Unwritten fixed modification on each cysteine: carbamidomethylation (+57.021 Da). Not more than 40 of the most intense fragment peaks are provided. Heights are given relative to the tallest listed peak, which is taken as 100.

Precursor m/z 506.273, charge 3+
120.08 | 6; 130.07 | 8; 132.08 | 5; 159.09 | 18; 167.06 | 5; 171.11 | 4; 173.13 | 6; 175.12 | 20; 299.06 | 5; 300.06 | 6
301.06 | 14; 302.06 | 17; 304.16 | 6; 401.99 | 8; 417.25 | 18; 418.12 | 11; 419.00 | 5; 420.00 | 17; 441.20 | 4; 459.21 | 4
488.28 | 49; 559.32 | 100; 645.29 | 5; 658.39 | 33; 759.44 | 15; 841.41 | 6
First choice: WTLDELTVAAIER (secure)
Theoretical neutral mass: 1515.7933 Da
Intensity explained: 70%
Organism: Brucella abortus
Precursor neutral mass: 1515.797 Da
Assigned peaks: 159.09 (immonium W); 171.11 (internal-VA); 175.12 (y1); 304.16 (y2); 417.25 (y3); 459.21 (internal-TLDE); 488.28 (y4); 559.32 (y5); 645.29 (b5); 658.39 (y6); 759.44 (y7); 841.41 (b7-18)

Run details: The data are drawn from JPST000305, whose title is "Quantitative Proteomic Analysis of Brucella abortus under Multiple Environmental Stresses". The sample material stems from Brucella abortus. Experimental condition: strain: 104-M; material: cells. Enzymatic digestion was performed using trypsin. Spectrometer: Q Exactive.